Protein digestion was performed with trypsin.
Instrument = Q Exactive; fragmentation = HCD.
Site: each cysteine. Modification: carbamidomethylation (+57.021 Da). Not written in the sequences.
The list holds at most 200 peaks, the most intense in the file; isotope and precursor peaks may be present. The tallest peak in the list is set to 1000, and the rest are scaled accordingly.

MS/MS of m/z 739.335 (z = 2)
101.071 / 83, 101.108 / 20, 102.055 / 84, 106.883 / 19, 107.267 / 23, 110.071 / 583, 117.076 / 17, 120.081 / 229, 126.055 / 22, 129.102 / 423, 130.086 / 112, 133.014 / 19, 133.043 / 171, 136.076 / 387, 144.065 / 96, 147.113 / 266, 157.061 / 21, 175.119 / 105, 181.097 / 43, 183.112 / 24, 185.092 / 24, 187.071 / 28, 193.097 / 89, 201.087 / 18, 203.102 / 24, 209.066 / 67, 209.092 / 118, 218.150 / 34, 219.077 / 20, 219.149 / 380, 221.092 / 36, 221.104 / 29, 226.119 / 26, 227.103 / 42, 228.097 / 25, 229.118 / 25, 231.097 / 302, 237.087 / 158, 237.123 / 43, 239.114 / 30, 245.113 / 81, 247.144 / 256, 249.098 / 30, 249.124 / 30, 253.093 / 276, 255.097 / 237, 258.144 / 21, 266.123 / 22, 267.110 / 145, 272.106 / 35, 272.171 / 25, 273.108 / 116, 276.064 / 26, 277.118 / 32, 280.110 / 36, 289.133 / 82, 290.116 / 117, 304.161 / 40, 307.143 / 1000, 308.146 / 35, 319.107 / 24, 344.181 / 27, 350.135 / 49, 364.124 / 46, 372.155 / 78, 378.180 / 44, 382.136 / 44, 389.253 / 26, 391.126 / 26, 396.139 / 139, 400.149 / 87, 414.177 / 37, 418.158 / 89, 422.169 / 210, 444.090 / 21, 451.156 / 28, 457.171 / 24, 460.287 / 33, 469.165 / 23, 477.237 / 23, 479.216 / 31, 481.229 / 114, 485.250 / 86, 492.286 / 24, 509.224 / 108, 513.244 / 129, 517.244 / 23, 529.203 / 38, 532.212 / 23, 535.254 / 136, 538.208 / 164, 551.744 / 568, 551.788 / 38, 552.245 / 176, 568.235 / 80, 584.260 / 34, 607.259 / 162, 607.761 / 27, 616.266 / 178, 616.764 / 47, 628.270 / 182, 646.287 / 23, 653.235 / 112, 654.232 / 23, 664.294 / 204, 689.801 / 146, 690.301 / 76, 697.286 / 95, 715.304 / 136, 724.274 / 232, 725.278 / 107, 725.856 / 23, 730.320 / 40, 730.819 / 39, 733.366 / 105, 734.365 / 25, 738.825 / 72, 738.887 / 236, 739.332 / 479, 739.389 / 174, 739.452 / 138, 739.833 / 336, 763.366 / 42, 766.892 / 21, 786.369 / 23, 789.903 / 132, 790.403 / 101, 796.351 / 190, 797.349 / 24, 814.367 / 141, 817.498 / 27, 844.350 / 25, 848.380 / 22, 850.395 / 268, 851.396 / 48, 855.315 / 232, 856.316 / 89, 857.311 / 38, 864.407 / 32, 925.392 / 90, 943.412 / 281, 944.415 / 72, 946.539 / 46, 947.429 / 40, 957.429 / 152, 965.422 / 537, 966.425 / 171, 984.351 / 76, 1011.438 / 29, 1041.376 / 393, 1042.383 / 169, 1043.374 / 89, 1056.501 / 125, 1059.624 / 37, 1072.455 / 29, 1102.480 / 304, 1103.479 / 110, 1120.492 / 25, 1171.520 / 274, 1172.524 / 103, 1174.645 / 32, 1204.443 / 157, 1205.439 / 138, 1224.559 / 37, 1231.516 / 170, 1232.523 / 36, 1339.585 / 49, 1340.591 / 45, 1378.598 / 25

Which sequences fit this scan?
{"VFEHDSVELN[+0.9840]CK": "secure, 99%"}

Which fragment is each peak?
y2: 307.14
immonium H: 110.07
y9^2: 551.74
y8: 965.42
parent^2: 739.33
y1-18: 129.10
a2: 219.15
parent^2 iso1: 739.83
y9: 1102.48
b8: 943.41
int(HD): 253.09
b10: 1171.52
y7: 850.40
y1: 147.11
b2: 247.14
immonium F: 120.08
y3: 422.17
y5: 664.29
b5: 628.27
y10^2: 616.27
y9^2 iso1: 552.25
immonium C(cam): 133.04
y8 iso1: 966.43
y10: 1231.52
y10-18^2: 607.26
y11^2: 689.80
int(EH): 267.11
b7: 814.37
y4: 535.25
b6: 715.30
b4: 513.24
b9: 1056.50
y2-17: 290.12
y1-17: 130.09
y9 iso1: 1103.48
b10 iso1: 1172.52
b6-18: 697.29
a4: 485.25
immonium E: 102.06
y2-18: 289.13
y11^2 iso1: 690.30
b8 iso1: 944.42
y7 iso1: 851.40
y10^2 iso1: 616.76
int(EHD-18): 364.12
int(EHD): 382.14
y6: 763.37
int(FEHD): 529.20
int(FEH): 414.18
y10 iso1: 1232.52
y2 iso1: 308.15
int(FE): 277.12
int(EH-28): 239.11
int(FE-28): 249.12
int(EH-18): 249.10
y10-18^2 iso1: 607.76
int(N[+0.9840]C): 276.06
y11: 1378.60
int(VE): 229.12
int(EHDS): 469.17
y4-18: 517.24
y5-18: 646.29
immonium K: 101.11

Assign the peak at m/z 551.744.
The ion at m/z 551.744 is y9^2, corresponding to the last 9 residues (HDSVELNCK), charge 2+.